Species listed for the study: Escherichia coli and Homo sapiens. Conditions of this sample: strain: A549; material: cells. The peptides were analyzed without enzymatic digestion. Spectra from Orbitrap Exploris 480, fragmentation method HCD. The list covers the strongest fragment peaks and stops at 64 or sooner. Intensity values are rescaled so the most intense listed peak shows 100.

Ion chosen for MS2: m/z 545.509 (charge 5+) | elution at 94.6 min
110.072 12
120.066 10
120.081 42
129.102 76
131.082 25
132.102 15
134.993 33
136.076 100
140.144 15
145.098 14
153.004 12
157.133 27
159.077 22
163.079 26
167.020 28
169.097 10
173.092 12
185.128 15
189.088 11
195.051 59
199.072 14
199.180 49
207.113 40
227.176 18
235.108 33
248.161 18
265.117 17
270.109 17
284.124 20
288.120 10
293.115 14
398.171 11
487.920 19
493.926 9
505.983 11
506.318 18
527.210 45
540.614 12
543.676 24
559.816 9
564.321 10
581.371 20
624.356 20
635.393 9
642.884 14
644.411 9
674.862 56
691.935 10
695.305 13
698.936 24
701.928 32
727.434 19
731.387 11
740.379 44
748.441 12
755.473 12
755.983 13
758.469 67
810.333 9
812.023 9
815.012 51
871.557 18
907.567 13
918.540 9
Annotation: 120.066 -> y1; 136.076 -> Imm-Y; 207.113 -> a2; 235.108 -> b2; 248.161 -> y2; 270.109 -> int ADT-H2O; 284.124 -> int PAD; 288.120 -> int ADT; 398.171 -> b3; 505.983 -> y13^3+; 506.318 -> y13^3+ isotope; 527.210 -> b4; 543.676 -> y14^3+; 581.371 -> y15^3+; 644.411 -> y11^2+; 695.305 -> b6; 701.928 -> y12^2+; 758.469 -> y13^2+; 810.333 -> b7; 815.012 -> y14^2+; 871.557 -> y15^2+
Potential peptides:
- YAYEPADTALLLDNMKKALKLLKT (confidence 0.99)
Mods: none
Chemical formula: C125H207N29O36S
Matched intensity: 39%
Protein: Anterior gradient protein 2 homolog (AGR2, O95994)
Position in protein: 150-173
Measured neutral mass: 2722.509 Da